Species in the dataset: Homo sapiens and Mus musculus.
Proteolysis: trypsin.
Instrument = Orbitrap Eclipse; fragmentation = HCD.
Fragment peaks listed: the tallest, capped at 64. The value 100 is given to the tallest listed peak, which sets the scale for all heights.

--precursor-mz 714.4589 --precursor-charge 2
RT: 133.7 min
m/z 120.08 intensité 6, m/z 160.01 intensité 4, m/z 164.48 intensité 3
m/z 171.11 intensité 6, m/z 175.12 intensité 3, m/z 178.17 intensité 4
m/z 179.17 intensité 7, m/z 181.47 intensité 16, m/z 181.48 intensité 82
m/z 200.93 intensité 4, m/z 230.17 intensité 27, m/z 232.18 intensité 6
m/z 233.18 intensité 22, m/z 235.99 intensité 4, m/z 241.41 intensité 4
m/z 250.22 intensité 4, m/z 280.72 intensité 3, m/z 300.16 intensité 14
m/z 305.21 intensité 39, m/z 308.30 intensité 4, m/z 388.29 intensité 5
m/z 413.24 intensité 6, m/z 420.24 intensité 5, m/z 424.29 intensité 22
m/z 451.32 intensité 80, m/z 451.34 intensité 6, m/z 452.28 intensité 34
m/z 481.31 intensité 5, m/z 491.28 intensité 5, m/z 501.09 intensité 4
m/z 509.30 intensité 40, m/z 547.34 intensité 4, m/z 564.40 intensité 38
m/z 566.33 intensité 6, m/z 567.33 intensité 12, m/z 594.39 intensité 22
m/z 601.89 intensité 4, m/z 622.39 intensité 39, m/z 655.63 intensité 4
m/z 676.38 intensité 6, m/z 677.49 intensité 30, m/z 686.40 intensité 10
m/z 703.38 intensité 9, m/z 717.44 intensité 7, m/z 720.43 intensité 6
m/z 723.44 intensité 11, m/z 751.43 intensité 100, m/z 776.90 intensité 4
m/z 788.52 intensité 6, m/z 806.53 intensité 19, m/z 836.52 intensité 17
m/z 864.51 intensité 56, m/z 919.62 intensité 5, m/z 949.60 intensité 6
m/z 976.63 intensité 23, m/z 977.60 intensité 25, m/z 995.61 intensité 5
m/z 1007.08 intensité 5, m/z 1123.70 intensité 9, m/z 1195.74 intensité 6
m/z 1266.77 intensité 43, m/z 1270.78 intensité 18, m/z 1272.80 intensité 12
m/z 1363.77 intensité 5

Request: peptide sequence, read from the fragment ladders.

Taking the precursor at m/z 714.4589 with its charge of 2+, we get a neutral mass of 1426.903 Da.

y series, C-terminal end first, starting from the mass of water plus a proton (19.018):
y1 451.32: +432.30 = K(+304.21)
y2 564.40: +113.08 = L/I
y3 677.49: +113.09 = L/I
y4 806.53: +129.04 = E
y5 919.62: +113.09 = L/I
y6 976.63: +57.01 = G
MH+ exceeds the last y ion by 451.28, corresponding to F with the terminal +304.21

b ions in order from the N-terminus, measured from a proton (1.007):
b1 452.28: +451.27 = F with the terminal +304.21
b2 509.30: +57.02 = G
b3 622.39: +113.09 = L/I
b4 751.43: +129.04 = E
b5 864.51: +113.08 = L/I
b6 977.60: +113.09 = L/I
The gap from the last b ion to the whole peptide (MH+, less water) is 432.30, which corresponds to K(+304.21)

Result: (tmtpro)-FGIEIIK(tmtpro), 1426.904 Da (calculated). Telling L from I takes more than these masses.

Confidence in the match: very high, 99%
Peak assignments:
120.08,immonium F
171.11,int GI
300.16,int GIE
305.21,tag ion
413.24,int GIEI
424.29,a1
451.32,y1
452.28,b1
481.31,a2
509.30,b2
564.40,y2
594.39,a3
622.39,b3
677.49,y3
723.44,a4
751.43,b4
788.52,y4-H2O
806.53,y4
836.52,a5
864.51,b5
919.62,y5
949.60,a6
976.63,y6
977.60,b6